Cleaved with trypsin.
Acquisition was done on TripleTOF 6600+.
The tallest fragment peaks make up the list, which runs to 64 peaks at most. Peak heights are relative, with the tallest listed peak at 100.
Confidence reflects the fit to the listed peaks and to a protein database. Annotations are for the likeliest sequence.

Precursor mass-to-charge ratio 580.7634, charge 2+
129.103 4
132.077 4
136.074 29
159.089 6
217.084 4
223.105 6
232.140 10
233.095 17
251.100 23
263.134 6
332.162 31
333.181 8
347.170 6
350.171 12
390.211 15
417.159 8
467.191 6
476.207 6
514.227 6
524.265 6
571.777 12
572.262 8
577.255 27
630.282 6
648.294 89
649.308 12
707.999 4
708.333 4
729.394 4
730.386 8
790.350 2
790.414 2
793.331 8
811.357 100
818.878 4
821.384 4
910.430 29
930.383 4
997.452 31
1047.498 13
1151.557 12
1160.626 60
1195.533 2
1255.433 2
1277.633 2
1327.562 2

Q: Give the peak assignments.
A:
ion	m/z
y2	232.14
y3	347.17
y4	476.21
y5	577.26
y6	648.29
y7	811.36
y8	910.43
y9	997.45
b2	251.10
b3	350.17
y6-H2O	630.28
b2-H2O	233.10
b3-H2O	332.16
a2	223.11
parent-NH3^2+	572.26
int ATED	417.16
imm. Y	136.07

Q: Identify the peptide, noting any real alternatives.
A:
  YSVYATEDGR [99%]

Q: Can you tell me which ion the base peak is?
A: Ion y7 is the peak at m/z 811.357: the last 7 residues (YATEDGR), charge 1+.

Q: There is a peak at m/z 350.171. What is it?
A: Identity of m/z 350.171: b3 - the first 3 residues (YSV), charge 1+.